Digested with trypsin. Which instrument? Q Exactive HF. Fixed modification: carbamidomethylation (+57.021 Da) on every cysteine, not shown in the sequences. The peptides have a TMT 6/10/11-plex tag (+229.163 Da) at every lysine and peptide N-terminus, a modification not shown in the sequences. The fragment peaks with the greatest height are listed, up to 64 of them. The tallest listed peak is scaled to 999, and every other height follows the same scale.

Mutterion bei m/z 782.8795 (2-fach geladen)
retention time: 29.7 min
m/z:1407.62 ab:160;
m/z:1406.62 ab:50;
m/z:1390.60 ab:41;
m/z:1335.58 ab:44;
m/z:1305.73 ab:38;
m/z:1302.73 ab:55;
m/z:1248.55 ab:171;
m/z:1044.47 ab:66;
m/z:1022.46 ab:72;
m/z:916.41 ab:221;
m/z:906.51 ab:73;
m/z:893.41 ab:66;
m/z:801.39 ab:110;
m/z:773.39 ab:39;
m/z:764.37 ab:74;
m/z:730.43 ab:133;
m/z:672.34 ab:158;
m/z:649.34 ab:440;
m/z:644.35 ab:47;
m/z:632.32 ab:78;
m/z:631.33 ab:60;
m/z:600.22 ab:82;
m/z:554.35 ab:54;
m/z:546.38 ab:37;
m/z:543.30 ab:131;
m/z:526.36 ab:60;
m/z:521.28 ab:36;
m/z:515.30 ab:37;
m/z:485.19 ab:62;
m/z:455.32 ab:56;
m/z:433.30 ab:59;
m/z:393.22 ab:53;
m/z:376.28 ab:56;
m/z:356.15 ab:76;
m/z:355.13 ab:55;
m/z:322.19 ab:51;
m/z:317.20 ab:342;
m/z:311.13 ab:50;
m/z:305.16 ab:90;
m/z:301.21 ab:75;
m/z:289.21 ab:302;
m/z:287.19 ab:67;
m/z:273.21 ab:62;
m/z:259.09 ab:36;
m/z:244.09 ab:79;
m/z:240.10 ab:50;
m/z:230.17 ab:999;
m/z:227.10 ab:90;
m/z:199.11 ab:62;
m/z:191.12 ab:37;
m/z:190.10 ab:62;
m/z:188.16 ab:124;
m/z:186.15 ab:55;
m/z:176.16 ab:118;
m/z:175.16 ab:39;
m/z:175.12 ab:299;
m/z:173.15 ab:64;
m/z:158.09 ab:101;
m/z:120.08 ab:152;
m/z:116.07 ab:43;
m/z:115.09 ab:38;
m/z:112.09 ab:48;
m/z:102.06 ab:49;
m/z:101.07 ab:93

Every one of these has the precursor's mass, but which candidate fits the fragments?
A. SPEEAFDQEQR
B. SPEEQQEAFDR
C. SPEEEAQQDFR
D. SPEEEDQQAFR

Best fit: D
For the b and y ions, the match counts are 7 for A, 7 for B, 10 for C and 15 for D.

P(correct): 0.99
Interpreted peaks: 101.07: Q immonium | 102.06: E immonium | 112.09: R-NH3 immonium | 120.08: F immonium | 158.09: y1-NH3 | 175.12: y1 | 199.11: internal PE-CO | 227.10: internal PE | 230.17: tag ion | 244.09: internal DQ | 259.09: internal EE | 289.21: a1 | 305.16: y2-NH3 | 317.20: b1 | 322.19: y2 | 356.15: internal PEE | 393.22: y3 | 485.19: internal PEEE | 515.30: a3 | 521.28: y4 | 543.30: b3 | 600.22: internal PEEED | 632.32: y5-NH3 | 644.35: a4 | 649.34: y5 | 672.34: b4 | 764.37: y6 | 773.39: a5 | 801.39: b5 | 893.41: y7 | 916.41: b6 | 1022.46: y8 | 1044.47: b7 | 1248.55: y10